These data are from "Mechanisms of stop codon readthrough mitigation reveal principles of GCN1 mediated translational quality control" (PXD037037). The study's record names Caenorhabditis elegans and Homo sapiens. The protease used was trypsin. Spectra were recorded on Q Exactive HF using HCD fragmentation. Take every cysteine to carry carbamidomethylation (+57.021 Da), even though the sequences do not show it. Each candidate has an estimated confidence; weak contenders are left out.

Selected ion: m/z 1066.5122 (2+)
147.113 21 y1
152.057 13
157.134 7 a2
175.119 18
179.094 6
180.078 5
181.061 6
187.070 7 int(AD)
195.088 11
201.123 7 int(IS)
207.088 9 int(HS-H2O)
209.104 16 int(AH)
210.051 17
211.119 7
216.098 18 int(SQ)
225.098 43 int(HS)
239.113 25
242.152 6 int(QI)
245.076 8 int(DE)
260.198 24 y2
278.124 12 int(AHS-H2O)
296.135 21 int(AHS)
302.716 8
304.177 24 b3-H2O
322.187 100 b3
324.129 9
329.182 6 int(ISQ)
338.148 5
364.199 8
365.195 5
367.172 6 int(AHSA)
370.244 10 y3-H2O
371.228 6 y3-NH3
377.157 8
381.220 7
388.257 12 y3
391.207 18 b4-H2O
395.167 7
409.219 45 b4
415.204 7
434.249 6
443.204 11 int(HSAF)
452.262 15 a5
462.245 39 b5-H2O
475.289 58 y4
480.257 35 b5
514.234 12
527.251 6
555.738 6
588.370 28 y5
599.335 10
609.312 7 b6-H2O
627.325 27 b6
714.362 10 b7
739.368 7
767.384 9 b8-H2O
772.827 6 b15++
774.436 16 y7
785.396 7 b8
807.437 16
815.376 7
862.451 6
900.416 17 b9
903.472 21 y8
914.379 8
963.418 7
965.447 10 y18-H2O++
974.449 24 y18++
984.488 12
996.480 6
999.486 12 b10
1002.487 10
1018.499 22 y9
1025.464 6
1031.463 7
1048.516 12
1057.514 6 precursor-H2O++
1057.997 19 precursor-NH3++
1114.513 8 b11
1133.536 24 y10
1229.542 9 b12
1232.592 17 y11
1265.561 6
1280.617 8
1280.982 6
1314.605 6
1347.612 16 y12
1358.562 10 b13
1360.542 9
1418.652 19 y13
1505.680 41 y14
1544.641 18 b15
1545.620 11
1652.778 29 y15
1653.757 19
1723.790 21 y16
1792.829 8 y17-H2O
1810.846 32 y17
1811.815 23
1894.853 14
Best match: LAHSAFSADVDDEGEISQIK (99%)
Elemental formula: C91H142N24O35
Theoretical neutral mass: 2131.0069 Da
Precursor error: +1.4 ppm
Intensity explained: 72%
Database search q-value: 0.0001
Species: Caenorhabditis elegans
Neutral mass: 2131.010 Da
Order not shown by the fragments: L1-A2, G14-E15